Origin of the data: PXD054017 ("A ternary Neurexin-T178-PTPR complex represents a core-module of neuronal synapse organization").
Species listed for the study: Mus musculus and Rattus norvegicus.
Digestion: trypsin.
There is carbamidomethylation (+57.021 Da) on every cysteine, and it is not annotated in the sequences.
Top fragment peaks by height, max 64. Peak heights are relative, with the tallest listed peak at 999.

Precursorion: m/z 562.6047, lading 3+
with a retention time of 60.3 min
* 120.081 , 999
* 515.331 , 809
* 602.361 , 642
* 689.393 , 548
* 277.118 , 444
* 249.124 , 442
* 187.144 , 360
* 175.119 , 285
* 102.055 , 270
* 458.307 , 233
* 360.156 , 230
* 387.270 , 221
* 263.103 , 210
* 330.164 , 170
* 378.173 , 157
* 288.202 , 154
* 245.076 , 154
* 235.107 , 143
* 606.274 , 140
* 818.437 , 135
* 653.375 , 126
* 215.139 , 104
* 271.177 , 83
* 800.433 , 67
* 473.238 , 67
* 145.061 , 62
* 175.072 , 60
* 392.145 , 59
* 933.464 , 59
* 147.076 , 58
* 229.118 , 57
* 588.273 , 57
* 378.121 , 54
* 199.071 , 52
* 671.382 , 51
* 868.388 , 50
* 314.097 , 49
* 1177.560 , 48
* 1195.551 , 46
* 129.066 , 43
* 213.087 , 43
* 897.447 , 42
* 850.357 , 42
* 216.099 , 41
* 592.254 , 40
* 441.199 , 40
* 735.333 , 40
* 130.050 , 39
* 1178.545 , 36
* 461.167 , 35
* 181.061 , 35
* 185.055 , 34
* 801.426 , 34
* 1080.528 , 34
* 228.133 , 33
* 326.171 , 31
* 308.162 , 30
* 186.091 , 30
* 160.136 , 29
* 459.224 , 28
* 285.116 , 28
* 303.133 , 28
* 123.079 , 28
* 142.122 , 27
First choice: FETIDFDESSGAVLR
Confidence: 99%
Modified residues: none
Monoisotopic mass: 1684.7944 Da
Order not fixed by the main ion series: F1-E2, T3-I4
Identified fragments: 175.119 y1, 288.202 y2, 387.270 y3, 458.307 y4, 515.331 y5, 602.361 y6, 689.393 y7, 818.437 y8, 933.464 y9, 1080.528 y10, 1195.551 y11, 277.118 b2, 606.274 b5, 271.177 y2-17, 671.382 y7-18, 800.433 y8-18, 1177.560 y11-18, 1178.545 y11-17, 360.156 b3-18, 473.238 b4-18, 588.273 b5-18, 735.333 b6-18, 850.357 b7-18, 249.124 a2, 129.066 internal GA, 145.061 internal SG, 147.076 internal SS-28, 175.072 internal SS, 187.144 internal TI-28, 215.139 internal TI, 216.099 internal SGA, 228.133 internal GAV, 229.118 internal ID, 235.107 internal DF-28, 245.076 internal DE, 263.103 internal DF, 330.164 internal TID, 392.145 internal FDE, 102.055 imm E, 120.081 imm F